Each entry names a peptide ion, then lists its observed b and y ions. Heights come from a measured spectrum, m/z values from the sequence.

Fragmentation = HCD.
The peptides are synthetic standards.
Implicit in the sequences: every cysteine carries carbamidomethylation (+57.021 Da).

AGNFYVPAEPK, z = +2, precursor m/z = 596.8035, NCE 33
- 1121.563 [0.01] [y10]
- 950.498 [0.13] [y8]
- 803.430 [0.38] [y7]
- 640.366 [0.40] [y6]
- 553.241 [0.03] [b5]
- 541.298 [1.00] [y5]
- 444.245 [0.03] [y4]
- 390.177 [0.09] [b4]
- 373.208 [0.04] [y3]
- 244.166 [0.57] [y2]
- 243.109 [0.35] [b3]
- 147.113 [0.09] [y1]
- 129.066 [0.09] [b2]

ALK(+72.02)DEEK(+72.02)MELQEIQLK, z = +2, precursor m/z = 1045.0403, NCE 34
- 1331.724 [0.36] [y10]
- 1131.608 [0.92] [y9]
- 1000.567 [0.68] [y8]
- 758.441 [0.47] [y6]
- 630.382 [0.92] [y5]
- 501.340 [0.69] [y4]
- 500.271 [0.36] [b4]
- 388.255 [0.75] [y3]
- 385.245 [1.00] [b3]
- 260.197 [0.40] [y2]
- 185.128 [0.37] [b2]
- 147.113 [0.68] [y1]

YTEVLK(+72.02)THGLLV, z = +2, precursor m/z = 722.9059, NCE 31
- 1281.741 [0.14] [y11]
- 1214.642 [0.46] [b10]
- 1180.694 [0.34] [y10]
- 1101.557 [0.11] [b9]
- 1051.651 [0.47] [y9]
- 1044.536 [0.14] [b8]
- 952.583 [1.00] [y8]
- 839.499 [0.84] [y7]
- 639.382 [0.63] [y6]
- 607.824 [0.09] [b10(2+)]
- 551.282 [0.06] [b9(2+)]
- 538.335 [0.63] [y5]
- 493.229 [0.46] [b4]
- 394.161 [0.88] [b3]
- 265.118 [0.84] [b2]
- 231.170 [0.43] [y2]
- 118.086 [0.09] [y1]

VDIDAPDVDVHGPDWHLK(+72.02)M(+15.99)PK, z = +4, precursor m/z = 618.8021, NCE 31
- 1647.795 [0.01] [y13]
- 1532.768 [0.01] [y12]
- 1433.699 [0.02] [y11]
- 1296.641 [0.15] [y10]
- 1142.566 [0.01] [y8]
- 1073.007 [0.27] [y18(2+)]
- 1041.500 [0.17] [b18(2+)]
- 1039.494 [0.03] [b10]
- 1027.539 [0.04] [y7]
- 1015.494 [0.13] [y17(2+)]
- 979.975 [0.45] [y16(2+)]
- 940.426 [0.02] [b9]
- 931.449 [0.46] [y15(2+)]
- 873.935 [0.07] [y14(2+)]
- 841.460 [0.13] [y6]
- 825.399 [0.12] [b8]
- 824.401 [0.12] [y13(2+)]
- 766.888 [0.18] [y12(2+)]
- 753.369 [0.19] [y19(3+)]
- 726.330 [0.02] [b7]
- 723.331 [0.10] [b14(2+)]
- 717.353 [0.29] [y11(2+)]
- 715.674 [0.01] [y18(3+)]
- 704.401 [0.13] [y5]
- 677.332 [0.11] [y17(3+)]
- 653.652 [1.00] [y16(3+)]
- 648.824 [0.15] [y10(2+)]
- 611.304 [0.01] [b6]
- 591.317 [0.12] [y4]
- 590.269 [0.01] [b16(3+)]
- 582.959 [0.08] [y14(3+)]
- 514.273 [0.65] [y7(2+)]
- 511.594 [0.04] [y12(3+)]
- 478.571 [0.03] [y11(3+)]
- 443.214 [0.09] [b4]
- 421.234 [0.08] [y6(2+)]
- 391.201 [0.19] [y3]
- 328.187 [0.04] [b3]
- 244.166 [0.26] [y2]
- 215.103 [0.78] [b2]
- 147.113 [0.24] [y1]

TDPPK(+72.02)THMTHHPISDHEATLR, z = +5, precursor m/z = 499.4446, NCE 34
- 1138.585 [0.32] [y10]
- 1041.532 [0.08] [y9]
- 941.952 [0.04] [y16(2+)]
- 928.448 [0.47] [y8]
- 891.429 [0.02] [y15(2+)]
- 849.410 [0.02] [b7]
- 841.416 [0.09] [y7]
- 822.899 [0.05] [y14(2+)]
- 783.380 [0.02] [b13(2+)]
- 757.379 [0.04] [y13(2+)]
- 727.360 [0.21] [y18(3+)]
- 726.389 [0.27] [y6]
- 706.855 [0.03] [y12(2+)]
- 695.009 [0.06] [y17(3+)]
- 638.326 [0.15] [y11(2+)]
- 628.304 [0.06] [y16(3+)]
- 594.622 [0.05] [y15(3+)]
- 589.330 [0.58] [y5]
- 569.796 [1.00] [y10(2+)]
- 548.935 [0.02] [y14(3+)]
- 522.589 [0.02] [b13(3+)]
- 521.270 [0.15] [y9(2+)]
- 505.255 [0.05] [y13(3+)]
- 471.573 [0.07] [y12(3+)]
- 464.728 [0.30] [y8(2+)]
- 460.288 [0.78] [y4]
- 425.886 [0.11] [y11(3+)]
- 425.209 [0.03] [b7(2+)]
- 421.212 [0.05] [y7(2+)]
- 389.251 [0.24] [y3]
- 380.200 [0.17] [y10(3+)]
- 363.698 [0.26] [y6(2+)]
- 314.135 [0.02] [b3]
- 288.203 [0.08] [y2]
- 217.082 [0.52] [b2]
- 195.129 [0.02] [y3(2+)]
- 175.119 [0.34] [y1]

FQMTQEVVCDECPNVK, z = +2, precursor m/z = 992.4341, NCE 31
- 1708.734 [0.05] [y14]
- 1577.693 [0.14] [y13]
- 1527.591 [0.01] [b12]
- 1476.646 [0.10] [y12]
- 1348.587 [0.27] [y11]
- 1219.545 [0.36] [y10]
- 1120.476 [0.71] [y9]
- 1021.408 [0.55] [y8]
- 963.460 [0.05] [b8]
- 864.392 [0.05] [b7]
- 861.377 [0.20] [y7]
- 854.871 [0.01] [y14(2+)]
- 765.324 [0.09] [b6]
- 746.350 [0.14] [y6]
- 636.281 [0.02] [b5]
- 617.308 [0.19] [y5]
- 610.276 [0.01] [y10(2+)]
- 560.742 [0.02] [y9(2+)]
- 508.222 [0.12] [b4]
- 457.277 [0.79] [y4]
- 407.175 [0.18] [b3]
- 360.224 [0.05] [y3]
- 276.134 [1.00] [b2]
- 246.181 [0.07] [y2]
- 147.113 [0.13] [y1]

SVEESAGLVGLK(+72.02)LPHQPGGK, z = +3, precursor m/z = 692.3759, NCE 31
- 1472.858 [0.01] [y14]
- 1415.837 [0.01] [y13]
- 1302.753 [0.08] [y12]
- 1203.684 [0.35] [y11]
- 1146.663 [0.15] [y10]
- 1042.542 [0.01] [b11]
- 1033.579 [0.25] [y9]
- 945.010 [0.09] [y18(2+)]
- 936.497 [0.69] [b18(2+)]
- 880.489 [0.20] [y17(2+)]
- 872.436 [0.30] [b9]
- 833.463 [0.27] [y8]
- 815.967 [0.08] [y16(2+)]
- 795.430 [0.01] [b15(2+)]
- 773.368 [0.08] [b8]
- 772.451 [0.08] [y15(2+)]
- 736.933 [0.32] [y14(2+)]
- 720.379 [1.00] [y7]
- 708.422 [0.06] [y13(2+)]
- 651.880 [0.29] [y12(2+)]
- 623.326 [0.44] [y6]
- 621.832 [0.03] [b12(2+)]
- 602.346 [0.42] [y11(2+)]
- 573.835 [0.10] [y10(2+)]
- 517.293 [0.19] [y9(2+)]
- 486.267 [0.27] [y5]
- 445.193 [0.22] [b4]
- 360.693 [0.07] [y7(2+)]
- 358.208 [0.84] [y4]
- 316.150 [0.61] [b3]
- 261.156 [0.18] [y3]
- 204.134 [0.05] [y2]
- 187.108 [0.94] [b2]
- 147.113 [0.61] [y1]
- 131.081 [0.10] [y3(2+)]

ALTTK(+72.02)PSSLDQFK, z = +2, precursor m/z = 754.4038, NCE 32
- 1323.679 [0.05] [y11]
- 1222.631 [0.06] [y10]
- 1121.584 [0.08] [y9]
- 921.468 [1.00] [y8]
- 824.415 [0.07] [y7]
- 771.425 [0.01] [b7]
- 737.383 [0.13] [y6]
- 718.885 [0.01] [y12(2+)]
- 684.393 [0.01] [b6]
- 662.343 [0.02] [y11(2+)]
- 650.351 [0.06] [y5]
- 611.819 [0.02] [y10(2+)]
- 561.295 [0.12] [y9(2+)]
- 537.267 [0.09] [y4]
- 461.237 [0.03] [y8(2+)]
- 422.240 [0.06] [y3]
- 386.216 [0.07] [b7(2+)]
- 294.181 [0.03] [y2]
- 286.176 [0.15] [b3]
- 185.128 [0.22] [b2]
- 147.113 [0.10] [y1]

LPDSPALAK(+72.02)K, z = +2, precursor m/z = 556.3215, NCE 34
- 998.552 [0.33] [y9]
- 901.499 [0.79] [y8]
- 786.472 [0.68] [y7]
- 765.414 [0.03] [b8]
- 699.440 [0.94] [y6]
- 602.387 [0.20] [y5]
- 581.293 [0.09] [b6]
- 531.350 [0.27] [y4]
- 499.779 [1.00] [y9(2+)]
- 418.266 [0.32] [y3]
- 413.203 [0.13] [b4]
- 393.740 [0.05] [y7(2+)]
- 350.224 [0.17] [y6(2+)]
- 347.229 [0.39] [y2]
- 326.171 [0.15] [b3]
- 211.144 [0.30] [b2]
- 147.113 [0.30] [y1]

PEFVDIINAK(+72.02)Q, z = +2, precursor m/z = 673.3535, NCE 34
- 999.515 [0.15] [b9]
- 928.477 [0.07] [b8]
- 814.435 [0.12] [b7]
- 701.350 [0.44] [b6]
- 645.357 [0.04] [y5]
- 588.266 [1.00] [b5]
- 532.273 [0.04] [y4]
- 473.239 [0.34] [b4]
- 418.230 [0.08] [y3]
- 374.171 [0.52] [b3]
- 347.193 [0.70] [y2]
- 227.103 [0.48] [b2]
- 147.076 [0.72] [y1]

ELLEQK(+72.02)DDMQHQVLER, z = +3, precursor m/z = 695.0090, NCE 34
- 1270.584 [0.29] [y10]
- 1155.557 [0.18] [y9]
- 1040.531 [0.18] [y8]
- 920.947 [0.14] [y14(2+)]
- 909.490 [0.54] [y7]
- 864.404 [0.26] [y13(2+)]
- 799.883 [0.09] [y12(2+)]
- 781.432 [0.57] [y6]
- 735.854 [0.45] [y11(2+)]
- 644.373 [0.43] [y5]
- 635.796 [0.24] [y10(2+)]
- 578.282 [0.08] [y9(2+)]
- 520.769 [0.11] [y8(2+)]
- 516.314 [0.30] [y4]
- 417.246 [0.33] [y3]
- 391.219 [0.08] [y6(2+)]
- 356.218 [0.08] [b3]
- 304.162 [0.25] [y2]
- 243.134 [1.00] [b2]
- 209.126 [0.08] [y3(2+)]
- 175.119 [0.95] [y1]

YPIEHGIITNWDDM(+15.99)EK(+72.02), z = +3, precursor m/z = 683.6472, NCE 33
- 1138.589 [0.39] [b10]
- 1126.436 [0.44] [y8]
- 1025.388 [0.45] [y7]
- 1024.546 [0.15] [b9]
- 943.435 [0.36] [y15(2+)]
- 923.499 [0.50] [b8]
- 911.345 [0.78] [y6]
- 894.909 [0.23] [y14(2+)]
- 773.846 [0.35] [y12(2+)]
- 725.266 [1.00] [y5]
- 640.309 [0.11] [b5]
- 610.239 [0.54] [y4]
- 503.250 [0.08] [b4]
- 495.212 [0.42] [y3]
- 462.253 [0.12] [b8(2+)]
- 456.176 [0.06] [y6(2+)]
- 348.177 [0.17] [y2]
- 261.123 [0.21] [b2]
- 110.071 [0.16] [y1(2+)]

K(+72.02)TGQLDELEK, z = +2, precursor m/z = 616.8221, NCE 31
- 1086.531 [0.05] [b9]
- 1032.521 [0.44] [y9]
- 957.489 [0.02] [b8]
- 931.473 [0.95] [y8]
- 874.452 [0.07] [y7]
- 844.405 [0.08] [b7]
- 746.393 [0.40] [y6]
- 715.362 [0.13] [b6]
- 633.309 [0.33] [y5]
- 518.282 [0.25] [y4]
- 487.251 [0.15] [b4]
- 422.706 [0.04] [b7(2+)]
- 389.239 [0.46] [y3]
- 373.700 [0.01] [y6(2+)]
- 359.193 [0.08] [b3]
- 302.171 [0.44] [b2]
- 147.113 [1.00] [y1]

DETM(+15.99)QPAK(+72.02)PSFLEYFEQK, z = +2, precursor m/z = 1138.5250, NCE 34
- 1655.832 [0.39] [y13]
- 1287.626 [1.00] [y10]
- 1103.541 [0.12] [y8]
- 989.424 [0.14] [b8]
- 956.472 [0.24] [y7]
- 843.388 [0.25] [y6]
- 714.346 [0.56] [y5]
- 551.282 [0.42] [y4]
- 493.160 [0.18] [b4]
- 346.124 [0.33] [b3]
- 275.171 [0.25] [y2]
- 245.077 [0.28] [b2]
- 147.113 [0.15] [y1]